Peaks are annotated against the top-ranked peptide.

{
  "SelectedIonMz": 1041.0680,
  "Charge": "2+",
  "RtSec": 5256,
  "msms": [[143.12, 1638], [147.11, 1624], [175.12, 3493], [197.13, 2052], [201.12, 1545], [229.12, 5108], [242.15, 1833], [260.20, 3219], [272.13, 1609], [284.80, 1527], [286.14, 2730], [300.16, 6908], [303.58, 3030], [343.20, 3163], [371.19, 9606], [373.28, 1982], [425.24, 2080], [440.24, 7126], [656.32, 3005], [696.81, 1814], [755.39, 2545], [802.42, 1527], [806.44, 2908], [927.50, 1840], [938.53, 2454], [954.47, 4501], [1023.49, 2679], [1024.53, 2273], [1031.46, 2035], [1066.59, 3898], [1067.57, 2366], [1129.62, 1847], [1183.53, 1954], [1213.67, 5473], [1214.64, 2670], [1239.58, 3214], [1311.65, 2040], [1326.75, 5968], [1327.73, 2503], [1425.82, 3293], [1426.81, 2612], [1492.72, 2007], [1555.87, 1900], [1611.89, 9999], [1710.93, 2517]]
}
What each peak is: {"147.11": "y1", "201.12": "a2", "229.12": "b2", "242.15": "AAV internal", "260.20": "y2", "272.13": "EAA internal", "286.14": "VGE internal", "300.16": "b3", "343.20": "a4", "371.19": "b4", "373.28": "y3", "656.32": "b7", "755.39": "b8", "806.44": "y14²⁺", "938.53": "y8", "1066.59": "y9", "1213.67": "y10", "1326.75": "y11", "1425.82": "y12", "1611.89": "y14", "1710.93": "y15"}
Candidate sequences:
1. VEAAVGEVLFQEAHEVILK: confident, 99%
Molecular formula: C95H153N23O29 | Share of listed intensity explained: 57% | Backbone bonds with an ion: 12 of 18 | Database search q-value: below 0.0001 | Protein's organism: Bos taurus | Stretches of unproven order: V1-E2, G6-E7, E12-V16

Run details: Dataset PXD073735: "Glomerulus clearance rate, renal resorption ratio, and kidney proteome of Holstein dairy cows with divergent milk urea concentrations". The sample comes from Bos taurus. Experimental condition: strain: German Holstein; material: kidney cortex and medulla; medium: total mixed ration, 15% crude protein. The protein sample was treated with trypsin for digestion. Instrument | Q Exactive HF.